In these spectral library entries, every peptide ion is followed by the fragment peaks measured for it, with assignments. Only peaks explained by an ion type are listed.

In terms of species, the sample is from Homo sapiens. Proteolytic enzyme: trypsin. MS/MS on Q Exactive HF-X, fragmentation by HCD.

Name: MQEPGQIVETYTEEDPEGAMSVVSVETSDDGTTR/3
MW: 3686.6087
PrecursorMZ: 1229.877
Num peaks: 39
260.106 16 b2
276.166 8 y2
283.140 17 internal PGQ
284.122 22 internal EPG
355.160 18 internal QEP
389.146 19 b3
396.221 10 internal PGQI
434.236 37 y4
486.200 12 b4
495.293 13 internal PGQIV
549.262 19 y5
573.236 7 internal PEGAMS
664.296 17 y6
671.281 15 b6
751.320 27 y7
784.364 30 b7
852.366 44 y8
883.433 32 b8
963.390 11 y9-H2O
969.433 12 y19 2+
981.411 78 y9
1012.476 21 b9
1080.480 36 y10
1113.525 15 b10
1149.498 11 y11-H2O
1167.508 100 y11
1248.559 8 y12-H2O
1258.563 6 b11-H2O
1266.576 77 y12
1276.582 14 b11
1365.643 18 y13
1452.673 31 y14
1506.655 6 b13
1583.707 13 y15
1635.695 9 b14
1654.755 5 y16
1711.755 6 y17
1750.744 20 b15
1937.845 9 y19
Reliability: near certain

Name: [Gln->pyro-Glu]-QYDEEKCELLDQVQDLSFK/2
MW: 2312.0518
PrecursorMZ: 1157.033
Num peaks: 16
294.180 54 y2
381.211 100 y3
494.293 76 y4
609.325 44 y5
737.375 39 y6
833.415 38 y14 2+
879.318 31 b7
964.494 39 y8
1008.355 38 b8
1079.530 54 y9
1148.037 29 precursor-H2O 2+
1148.511 40 precursor-NH3 2+
1192.597 80 y10
1305.688 46 y11
1349.527 64 b11
1537.727 48 y13
Reliability: near certain

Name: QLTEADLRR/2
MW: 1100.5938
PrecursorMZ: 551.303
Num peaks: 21
84.045 9 imm E-H2O
86.097 59 imm L/I
101.071 18 a1
102.055 10 imm E
112.088 16 imm R-NH3
157.108 12 y1-H2O
175.119 81 y1
214.155 28 a2
224.138 7 b2-H2O
242.149 11 b2
315.689 7 y5 2+
326.172 6 b3-NH3
430.734 9 y7 2+
444.303 15 y3
487.278 7 y8 2+
542.296 58 precursor-H2O 2+
542.786 100 precursor-NH3 2+
543.279 41 b5
742.383 6 y6-NH3
843.431 9 y7-NH3
860.458 6 y7
Reliability: very likely

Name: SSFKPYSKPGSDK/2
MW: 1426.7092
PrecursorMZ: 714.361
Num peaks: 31
120.081 24 imm F
129.102 100 y1-H2O
130.087 2 y1-NH3
147.112 4 y1
175.071 3 b2
216.134 3 internal SK
276.170 23 internal FK
304.129 11 b3-H2O
322.140 2 b3
348.152 1 internal PYS
357.141 2 internal PGSD
363.202 2 internal SFK
406.191 2 y4
450.236 2 b4
476.247 4 internal KPYS
485.236 1 y5-H2O
489.746 4 y9 2+
503.244 22 y5
547.282 1 b5
553.791 4 y10 2+
631.337 2 y6
641.307 2 b12 2+
641.813 2 b12 2+ M+1
705.354 7 precursor-H2O 2+
710.351 1 b6
718.368 3 y7
881.429 3 y8
925.470 2 b8
960.473 4 y9-H2O
978.487 51 y9
1106.583 2 y10
Reliability: near certain

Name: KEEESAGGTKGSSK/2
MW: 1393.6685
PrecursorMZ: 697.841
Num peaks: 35
101.108 9 a1
129.102 100 y1-H2O
130.086 5 y1-NH3
147.113 12 y1
234.145 12 y2
240.134 34 b2-H2O
241.117 6 b2-NH3
258.146 13 b2
259.093 4 internal EE
321.178 8 y3
369.179 6 b3-H2O
378.199 26 y4
387.188 13 b3
498.218 4 b4-H2O
506.292 8 y5
516.229 9 b4
569.279 9 y12 2+
581.275 4 b12 2+
615.787 6 b13-H2O 2+
624.790 13 b13 2+
633.795 43 y13 2+
664.361 8 y7
674.302 10 b6
688.836 67 precursor-H2O 2+
689.334 68 precursor-NH3 2+
721.382 28 y8
792.417 21 y9
879.455 33 y10
889.390 5 b9
1008.498 15 y11
1017.498 9 b10
1119.522 5 y12-H2O
1137.539 35 y12
1248.580 6 b13
1266.591 23 y13
Reliability: near certain